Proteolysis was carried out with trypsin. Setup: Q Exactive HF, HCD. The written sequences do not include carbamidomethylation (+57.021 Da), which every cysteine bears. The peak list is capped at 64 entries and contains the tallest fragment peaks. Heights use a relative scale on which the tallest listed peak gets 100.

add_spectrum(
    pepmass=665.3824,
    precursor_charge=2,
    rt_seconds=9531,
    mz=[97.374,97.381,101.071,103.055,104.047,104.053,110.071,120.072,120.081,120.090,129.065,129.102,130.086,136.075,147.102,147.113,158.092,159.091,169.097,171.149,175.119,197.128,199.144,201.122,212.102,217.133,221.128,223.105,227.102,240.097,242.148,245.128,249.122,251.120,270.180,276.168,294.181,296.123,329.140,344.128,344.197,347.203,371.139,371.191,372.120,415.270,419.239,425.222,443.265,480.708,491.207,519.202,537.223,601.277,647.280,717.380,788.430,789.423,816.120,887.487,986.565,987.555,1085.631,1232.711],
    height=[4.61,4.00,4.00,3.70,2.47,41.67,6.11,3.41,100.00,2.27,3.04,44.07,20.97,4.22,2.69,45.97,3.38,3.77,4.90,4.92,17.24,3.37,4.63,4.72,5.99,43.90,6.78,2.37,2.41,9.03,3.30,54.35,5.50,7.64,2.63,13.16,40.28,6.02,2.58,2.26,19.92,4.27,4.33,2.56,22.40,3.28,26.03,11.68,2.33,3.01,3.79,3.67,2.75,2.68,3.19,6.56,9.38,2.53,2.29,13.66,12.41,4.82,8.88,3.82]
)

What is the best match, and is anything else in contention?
{"PFVVVALQEATR": "99%"}

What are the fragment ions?
y1: 175.119
y2: 276.168
y3: 347.203
y7: 788.430
y8: 887.487
y9: 986.565
y10: 1085.631
y11: 1232.711
b2: 245.128
b3: 344.197
b4: 443.265
y1-17: 158.092
a2: 217.133
a4: 415.270
int(VV-28): 171.149
int(VV): 199.144
int(LQ): 242.148
int(VVA): 270.180
int(LQE): 371.191
immonium Q: 101.071
immonium F: 120.081

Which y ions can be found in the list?
y1, y2, y3, y7, y8, y9, y10 and y11.

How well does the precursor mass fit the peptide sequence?
theoretical_mz=665.3799; error=+3.8 ppm.

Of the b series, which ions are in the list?
b2, b3 and b4.